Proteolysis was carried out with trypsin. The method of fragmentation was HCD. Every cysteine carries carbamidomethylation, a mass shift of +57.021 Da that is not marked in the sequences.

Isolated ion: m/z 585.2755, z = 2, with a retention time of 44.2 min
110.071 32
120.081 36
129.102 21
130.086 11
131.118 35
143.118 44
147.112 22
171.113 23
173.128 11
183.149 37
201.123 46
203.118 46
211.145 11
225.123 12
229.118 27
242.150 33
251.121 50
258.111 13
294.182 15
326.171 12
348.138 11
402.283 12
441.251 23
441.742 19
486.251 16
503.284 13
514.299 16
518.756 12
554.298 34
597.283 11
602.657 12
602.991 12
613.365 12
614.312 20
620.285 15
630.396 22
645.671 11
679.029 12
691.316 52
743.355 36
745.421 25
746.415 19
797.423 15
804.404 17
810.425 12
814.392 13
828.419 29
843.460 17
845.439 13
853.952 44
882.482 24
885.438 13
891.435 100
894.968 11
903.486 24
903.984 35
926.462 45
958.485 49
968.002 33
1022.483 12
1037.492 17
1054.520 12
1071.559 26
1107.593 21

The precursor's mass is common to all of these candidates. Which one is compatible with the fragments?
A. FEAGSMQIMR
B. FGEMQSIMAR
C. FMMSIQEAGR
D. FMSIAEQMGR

D
Ion types: b and y; matched: 1 for A, 1 for B, 2 for C and 5 for D.

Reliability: very strong, 99%
What each peak is: immonium F = 120.081; a2 = 251.121; b3-H2O = 348.138; y5 = 620.285; y6 = 691.316; y7 = 804.404; y8 = 891.435; y9 = 1022.483